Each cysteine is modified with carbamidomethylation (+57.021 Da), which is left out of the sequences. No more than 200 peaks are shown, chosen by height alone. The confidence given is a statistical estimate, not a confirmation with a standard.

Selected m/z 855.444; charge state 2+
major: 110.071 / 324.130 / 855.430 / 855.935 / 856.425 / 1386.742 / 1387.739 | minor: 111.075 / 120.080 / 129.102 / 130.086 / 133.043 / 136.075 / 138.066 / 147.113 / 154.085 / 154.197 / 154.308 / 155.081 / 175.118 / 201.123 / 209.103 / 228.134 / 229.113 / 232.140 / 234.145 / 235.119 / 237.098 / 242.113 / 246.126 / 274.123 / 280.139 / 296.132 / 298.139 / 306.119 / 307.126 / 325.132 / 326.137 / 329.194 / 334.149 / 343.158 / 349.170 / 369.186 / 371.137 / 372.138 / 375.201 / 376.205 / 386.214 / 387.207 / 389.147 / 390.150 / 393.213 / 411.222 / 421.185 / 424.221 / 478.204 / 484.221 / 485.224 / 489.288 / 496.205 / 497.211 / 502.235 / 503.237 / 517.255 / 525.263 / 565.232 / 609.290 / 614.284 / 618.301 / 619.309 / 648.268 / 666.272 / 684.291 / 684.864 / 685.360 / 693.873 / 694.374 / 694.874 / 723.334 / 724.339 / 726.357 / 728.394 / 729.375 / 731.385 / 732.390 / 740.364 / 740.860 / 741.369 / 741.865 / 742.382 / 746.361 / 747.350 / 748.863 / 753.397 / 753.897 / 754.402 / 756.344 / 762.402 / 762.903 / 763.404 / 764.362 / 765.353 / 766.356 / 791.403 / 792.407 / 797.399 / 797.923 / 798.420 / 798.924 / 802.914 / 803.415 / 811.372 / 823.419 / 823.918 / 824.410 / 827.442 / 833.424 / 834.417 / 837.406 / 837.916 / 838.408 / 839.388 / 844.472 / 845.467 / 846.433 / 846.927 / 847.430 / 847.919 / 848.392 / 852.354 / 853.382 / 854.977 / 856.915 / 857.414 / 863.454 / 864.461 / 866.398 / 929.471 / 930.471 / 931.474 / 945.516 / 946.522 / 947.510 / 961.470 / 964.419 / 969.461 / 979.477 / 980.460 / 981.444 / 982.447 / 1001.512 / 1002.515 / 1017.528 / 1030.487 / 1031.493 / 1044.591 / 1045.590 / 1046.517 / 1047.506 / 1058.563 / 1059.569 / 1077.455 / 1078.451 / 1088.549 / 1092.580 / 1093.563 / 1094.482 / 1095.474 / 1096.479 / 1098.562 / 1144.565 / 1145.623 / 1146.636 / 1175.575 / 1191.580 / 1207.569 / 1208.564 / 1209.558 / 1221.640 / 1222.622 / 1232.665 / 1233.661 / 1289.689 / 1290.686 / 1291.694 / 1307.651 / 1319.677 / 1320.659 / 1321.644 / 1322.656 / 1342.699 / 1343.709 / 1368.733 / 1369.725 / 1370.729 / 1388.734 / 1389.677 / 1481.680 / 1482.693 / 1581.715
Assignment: DAHPGSTVTILTMGPGR
Probability correct: 90%
Modified residues: none
Calculated monoisotopic mass: 1708.8567 Da
Matched intensity: 70%
Backbone bonds with an ion: 16 of 16
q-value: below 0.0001
Neutral mass: 1708.873 Da
Identified fragments: 855.43: p 2+, 855.94: p 2+ 13C, 1386.74: y14, 324.13: b3, 1387.74: y14 13C, 110.07: imm H, 1388.73: y14 13C2, 762.90: y15 2+ 13C, 306.12: b3-H2O, 762.40: y15 2+, 693.87: y14 2+, 694.37: y14 2+ 13C, 325.13: b3 13C, 945.52: y9, 846.93: p-NH3 2+, 1289.69: y13, 753.90: y15-NH3 2+, 753.40: y15-H2O 2+, 847.43: p-NH3 2+ 13C, 1290.69: y13 13C, 731.39: y7, 846.43: p-H2O 2+, 763.40: y15 2+ 13C2, 946.52: y9 13C, 235.12: internal HP, 618.30: y6, 1044.59: y10, 1145.62: y11, 694.87: y14 2+ 13C2, 386.21: y4, 838.41: a9, 798.42: y16 2+ 13C, 797.92: y16 2+, 1232.67: y12, 201.12: internal TV, 844.47: y8, 209.10: internal AH, 1045.59: y10 13C, 754.40: y15-NH3 2+ 13C, 1146.64: y11 13C, 798.92: y16 2+ 13C2, 765.35: b8, 732.39: y7 13C, 1233.66: y12 13C, 517.26: y5, 1369.73: y14-NH3, 175.12: y1, 478.20: b5, 1368.73: y14-H2O, 111.08: imm H 13C, 1291.69: y13 13C2, 747.35: b8-H2O, 296.13: a3, 329.19: y3, 565.23: b6, 232.14: y2, 369.19: y4-NH3, 307.13: b3-H2O 13C, 619.31: y6 13C, 979.48: b10, 827.44: y8-NH3, 421.19: b4, 326.14: b3 13C2, 648.27: b7-H2O, 343.16: internal PGST, 848.39: b9-H2O, 766.36: b8 13C, 1370.73: y14-NH3 13C, 242.11: internal PGS, 685.36: y14-NH3 2+, 684.86: y14-H2O 2+, 866.40: b9, 155.08: internal PG, 961.47: b10-H2O
Apparently also in the isolation window: EVCLLNQENIM[Oxidation]DSK/2 at m/z 854.90, with 147.11: y1, 234.15: y2, 349.17: y3, 389.15: b3, 496.21: y4, 502.24: b4, 609.29: y5, 723.33: y6, 857.41: b7, 1094.48: y9

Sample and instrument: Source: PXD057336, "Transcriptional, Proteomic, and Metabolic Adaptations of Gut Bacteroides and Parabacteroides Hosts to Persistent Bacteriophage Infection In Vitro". Digestion was done with trypsin. Spectra were recorded on Orbitrap Exploris 480 using HCD fragmentation.